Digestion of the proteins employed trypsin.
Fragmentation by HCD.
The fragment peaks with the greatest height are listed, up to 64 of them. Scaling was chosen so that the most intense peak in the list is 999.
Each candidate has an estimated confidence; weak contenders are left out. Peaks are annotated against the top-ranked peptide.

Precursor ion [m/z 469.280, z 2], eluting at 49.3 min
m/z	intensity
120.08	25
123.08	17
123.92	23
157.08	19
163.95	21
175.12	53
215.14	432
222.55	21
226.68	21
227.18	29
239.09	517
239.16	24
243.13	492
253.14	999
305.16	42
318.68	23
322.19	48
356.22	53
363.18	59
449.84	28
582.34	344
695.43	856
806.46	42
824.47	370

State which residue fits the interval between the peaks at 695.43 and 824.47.
Delta = 129.04; match: glutamate (E) (residue mass 129.04).

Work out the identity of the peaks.
175.12 y1; 322.19 y2; 582.34 y4; 695.43 y5; 824.47 y6; 243.13 b2; 356.22 b3; 305.16 y2-NH3; 806.46 y6-H2O; 215.14 a2; 227.18 internal LL; 120.08 immonium F

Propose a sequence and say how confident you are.
IELLFFR
Confidence: 99%
Runners-up: none